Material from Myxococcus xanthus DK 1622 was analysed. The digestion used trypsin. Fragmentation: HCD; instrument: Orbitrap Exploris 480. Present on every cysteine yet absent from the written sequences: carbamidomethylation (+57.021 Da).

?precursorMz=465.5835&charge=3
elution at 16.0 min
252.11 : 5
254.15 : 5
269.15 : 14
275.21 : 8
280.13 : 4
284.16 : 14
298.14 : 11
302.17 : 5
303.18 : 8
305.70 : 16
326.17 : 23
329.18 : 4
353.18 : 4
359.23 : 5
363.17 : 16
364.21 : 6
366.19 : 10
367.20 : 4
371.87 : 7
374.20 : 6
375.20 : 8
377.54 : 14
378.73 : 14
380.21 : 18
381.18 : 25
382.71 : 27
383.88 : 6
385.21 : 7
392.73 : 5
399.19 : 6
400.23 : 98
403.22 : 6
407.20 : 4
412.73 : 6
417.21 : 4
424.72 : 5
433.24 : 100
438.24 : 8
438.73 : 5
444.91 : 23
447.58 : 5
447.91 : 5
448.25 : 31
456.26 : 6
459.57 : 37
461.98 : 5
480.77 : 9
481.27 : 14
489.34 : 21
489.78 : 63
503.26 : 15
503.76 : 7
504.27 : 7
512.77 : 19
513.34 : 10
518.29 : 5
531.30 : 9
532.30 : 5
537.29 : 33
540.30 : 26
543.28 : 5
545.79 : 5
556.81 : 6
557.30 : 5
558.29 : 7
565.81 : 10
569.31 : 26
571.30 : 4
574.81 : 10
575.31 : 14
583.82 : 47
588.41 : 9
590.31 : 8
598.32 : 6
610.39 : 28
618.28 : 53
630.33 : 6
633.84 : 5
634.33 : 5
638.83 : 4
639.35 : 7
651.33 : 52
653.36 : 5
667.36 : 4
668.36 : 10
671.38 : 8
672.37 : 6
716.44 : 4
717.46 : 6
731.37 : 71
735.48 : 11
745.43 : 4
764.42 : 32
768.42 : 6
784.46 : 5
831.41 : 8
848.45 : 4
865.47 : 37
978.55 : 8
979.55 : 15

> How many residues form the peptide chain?
The peptide has 13 residues.

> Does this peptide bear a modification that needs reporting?
No modifications to list.

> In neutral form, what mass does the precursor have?
Taking the proton mass 1.00728 off the m/z and then multiplying by 3 gives 1393.729 Da.

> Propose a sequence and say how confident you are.
EVSTLTLNHPGAR (confidence 99%)

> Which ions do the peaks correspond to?
252.11,internal NH
269.15,y5++
284.16,internal STL-H2O
298.14,b3-H2O
302.17,internal STL
303.18,y3
326.17,y6++
329.18,internal TLN
374.20,y7-NH3++
382.71,y7++
399.19,b4-H2O
400.23,y4
403.22,internal STLT
424.72,y8-NH3++
433.24,y8++
480.77,y9-H2O++
481.27,y9-NH3++
489.78,y9++
537.29,y5
540.30,y10++
574.81,y11-H2O++
575.31,y11-H2O++ M+1
583.82,y11++
651.33,y6
764.42,y7
848.45,y8-NH3
865.47,y8
978.55,y9
Probably mixed in: IKKGDELPPGVIK (3+), giving y5 513.34, y6 610.39, b6 671.38, b7 784.46